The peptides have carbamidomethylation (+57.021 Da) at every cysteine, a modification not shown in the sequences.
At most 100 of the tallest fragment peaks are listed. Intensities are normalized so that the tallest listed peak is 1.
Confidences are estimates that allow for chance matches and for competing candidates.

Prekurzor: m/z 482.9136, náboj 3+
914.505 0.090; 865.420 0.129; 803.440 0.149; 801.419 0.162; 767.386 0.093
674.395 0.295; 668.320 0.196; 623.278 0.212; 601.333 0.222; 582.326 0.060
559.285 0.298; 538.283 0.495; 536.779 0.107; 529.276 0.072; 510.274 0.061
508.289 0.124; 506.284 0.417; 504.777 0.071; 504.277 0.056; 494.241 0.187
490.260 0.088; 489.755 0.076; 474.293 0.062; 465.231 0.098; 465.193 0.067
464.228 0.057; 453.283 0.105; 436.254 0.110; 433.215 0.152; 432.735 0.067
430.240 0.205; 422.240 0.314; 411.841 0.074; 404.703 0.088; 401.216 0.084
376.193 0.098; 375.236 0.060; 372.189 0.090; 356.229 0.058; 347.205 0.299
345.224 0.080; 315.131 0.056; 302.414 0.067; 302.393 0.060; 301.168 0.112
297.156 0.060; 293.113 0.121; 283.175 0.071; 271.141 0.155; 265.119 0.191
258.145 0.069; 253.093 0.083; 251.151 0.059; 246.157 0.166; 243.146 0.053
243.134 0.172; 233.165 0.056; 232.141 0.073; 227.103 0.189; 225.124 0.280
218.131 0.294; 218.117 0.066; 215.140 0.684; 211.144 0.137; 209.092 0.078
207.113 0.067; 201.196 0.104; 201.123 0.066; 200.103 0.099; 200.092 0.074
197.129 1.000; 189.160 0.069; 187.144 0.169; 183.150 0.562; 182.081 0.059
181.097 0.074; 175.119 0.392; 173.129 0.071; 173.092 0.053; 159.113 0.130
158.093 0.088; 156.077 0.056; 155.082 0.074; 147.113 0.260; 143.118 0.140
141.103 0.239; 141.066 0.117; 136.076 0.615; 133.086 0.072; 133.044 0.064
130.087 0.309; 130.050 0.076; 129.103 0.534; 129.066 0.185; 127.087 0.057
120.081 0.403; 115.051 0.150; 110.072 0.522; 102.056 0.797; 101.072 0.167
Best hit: ELEPLK(+114.04)EM(+15.99)TAR
Confidence: very high, 99%
Chemical formula: C60H103N17O22S
Precursor error: +0.4 ppm
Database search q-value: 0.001
Taxon: Homo sapiens
Annotated peaks:
- 102.056: a1
- 215.140: a2
- 538.283: y8^2
- 506.284: y8-CH4SO^2
- 175.119: y1
- 347.205: y3
- 559.285: y5-CH4SO
- 225.124: b2-H2O
- 623.278: y5
- 430.240: y4-CH4SO
- 494.241: y4
- 243.134: b2
- 246.157: y2
- 801.419: y6-CH4SO
- 433.215: y6^2
- 865.420: y6
- 453.283: int. PLK(+114.04)
- 914.505: y7-CH4SO
- 158.093: y1-NH3
- 490.260: y7^2 13C
- 401.216: y6-CH4SO^2
- 489.755: y7^2
- 529.276: y8-H2O^2
- 582.326: int. EPLK(+114.04)

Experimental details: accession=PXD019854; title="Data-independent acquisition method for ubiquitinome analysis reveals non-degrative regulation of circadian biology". The sample was prepared from Homo sapiens. Sample details: strain: U2OS; material: cells; treatment: MG132 (proteasome inhibitor); dose: 10 µM; time: 4 h; medium: DMEM with 10% fetal bovine serum; extract: diGly (K-ε-GG) antibody enrichment; fraction: pool P1. Digestion: trypsin. Recorded with HCD fragmentation (instrument: Q Exactive).